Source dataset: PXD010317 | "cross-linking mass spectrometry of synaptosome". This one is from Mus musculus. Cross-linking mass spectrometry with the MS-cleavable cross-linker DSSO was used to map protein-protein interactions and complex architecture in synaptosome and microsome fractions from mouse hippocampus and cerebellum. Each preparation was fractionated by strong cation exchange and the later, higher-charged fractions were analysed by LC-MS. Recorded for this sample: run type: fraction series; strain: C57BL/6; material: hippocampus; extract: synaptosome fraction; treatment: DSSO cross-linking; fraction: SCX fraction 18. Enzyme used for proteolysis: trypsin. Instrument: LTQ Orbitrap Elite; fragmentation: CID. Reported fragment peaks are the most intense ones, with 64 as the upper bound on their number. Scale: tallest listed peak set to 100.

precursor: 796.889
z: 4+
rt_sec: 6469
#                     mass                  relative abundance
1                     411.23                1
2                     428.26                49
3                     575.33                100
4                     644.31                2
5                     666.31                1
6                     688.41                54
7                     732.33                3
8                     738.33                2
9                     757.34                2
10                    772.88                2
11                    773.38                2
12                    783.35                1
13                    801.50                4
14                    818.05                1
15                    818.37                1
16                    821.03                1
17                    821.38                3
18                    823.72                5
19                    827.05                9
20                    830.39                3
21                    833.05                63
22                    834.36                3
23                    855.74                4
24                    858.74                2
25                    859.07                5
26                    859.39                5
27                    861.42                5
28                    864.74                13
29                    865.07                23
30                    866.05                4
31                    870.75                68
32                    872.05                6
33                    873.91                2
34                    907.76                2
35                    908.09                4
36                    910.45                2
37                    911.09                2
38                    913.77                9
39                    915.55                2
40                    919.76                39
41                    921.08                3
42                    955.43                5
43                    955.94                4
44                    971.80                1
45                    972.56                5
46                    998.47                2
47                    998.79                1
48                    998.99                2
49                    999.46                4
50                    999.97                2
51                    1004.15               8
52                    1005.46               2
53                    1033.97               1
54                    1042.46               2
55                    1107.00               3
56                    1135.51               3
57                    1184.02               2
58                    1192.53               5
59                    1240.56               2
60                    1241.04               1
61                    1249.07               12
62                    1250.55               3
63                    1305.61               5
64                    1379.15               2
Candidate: MVRQPSRESTDGSIN[+0.9840]SYSSEGNLIFPGVR
Estimated confidence: probable
Modified residues: deamidation on N15 | Formula: C134H214N40O48S | Calculated mass: 3183.5255 Da | Backbone bonds with an ion: 14 of 28 | Precursor neutral mass: 3183.527 Da
Fragment annotation: y4 (428.26) | y5 (575.33) | y6 (688.41) | y7 (801.50) | y8 (915.55) | y9 (972.56) | b11(2+) (644.31) | b14(2+) (772.88) | b15(2+) (830.39) | b16(2+) (873.91) | b17(2+) (955.43) | b18(3+) (666.31) | b19(2+) (1042.46) | b20(2+) (1107.00) | b20(3+) (738.33) | b21(2+) (1135.51) | b21(3+) (757.34) | b22(2+) (1192.53) | b23(2+) (1249.07) | b23(3+) (833.05) | b24(2+) (1305.61) | b24(3+) (870.75) | b25(2+) (1379.15) | b25(3+) (919.76) | b28(3+) (1004.15) | y4-17 (411.23) | y19-17(2+) (998.47) | b15-18(2+) (821.38) | b19-17(2+) (1033.97) | b22-17(2+) (1184.02) | b23-17(2+) (1240.56) | b14(2+) 13C (773.38)